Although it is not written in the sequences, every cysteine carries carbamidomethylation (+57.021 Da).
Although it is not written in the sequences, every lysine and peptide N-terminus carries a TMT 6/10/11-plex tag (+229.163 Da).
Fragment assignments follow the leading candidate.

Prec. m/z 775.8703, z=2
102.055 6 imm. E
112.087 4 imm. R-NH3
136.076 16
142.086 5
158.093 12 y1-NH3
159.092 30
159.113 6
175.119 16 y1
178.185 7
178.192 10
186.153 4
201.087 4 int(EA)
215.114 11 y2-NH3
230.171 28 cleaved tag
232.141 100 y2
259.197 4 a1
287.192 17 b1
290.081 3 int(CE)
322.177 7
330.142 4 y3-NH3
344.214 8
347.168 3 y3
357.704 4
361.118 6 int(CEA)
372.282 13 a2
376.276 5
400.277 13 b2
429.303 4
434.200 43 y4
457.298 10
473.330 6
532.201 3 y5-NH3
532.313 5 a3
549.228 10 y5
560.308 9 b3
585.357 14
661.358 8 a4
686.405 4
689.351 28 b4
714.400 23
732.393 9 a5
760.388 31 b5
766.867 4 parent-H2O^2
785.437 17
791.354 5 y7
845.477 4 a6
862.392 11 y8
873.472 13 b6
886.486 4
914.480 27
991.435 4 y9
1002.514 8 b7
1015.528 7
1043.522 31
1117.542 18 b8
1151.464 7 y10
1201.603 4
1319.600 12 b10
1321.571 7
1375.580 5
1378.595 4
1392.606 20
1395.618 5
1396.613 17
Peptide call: GICEALEDSDGR
P(correct): 99%
Competing matches: none
Chemical formula: C59[13C]4H104N17[15N]O25S
Calculated mass: 1549.7245 Da
Intensity explained: 60%
Backbone bonds with an ion: 11 of 11
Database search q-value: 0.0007
Protein's organism: Homo sapiens
Precursor neutral mass: 1549.726 Da

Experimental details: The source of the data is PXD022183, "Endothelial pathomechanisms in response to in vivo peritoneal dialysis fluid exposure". The sample was obtained from Homo sapiens. The study examines how exposure to conventional glucose-based peritoneal dialysis fluid changes the proteome of peritoneal vascular endothelium. Omental arterioles were micro-dissected from biopsies of children on peritoneal dialysis and of age-matched controls with normal renal function, then compared by TMT multiplexed proteomics; a parallel in vitro endothelial cell model tested dialysis fluid with and without alanyl-glutamine. Proteolysis: trypsin. Acquired on Q Exactive with HCD.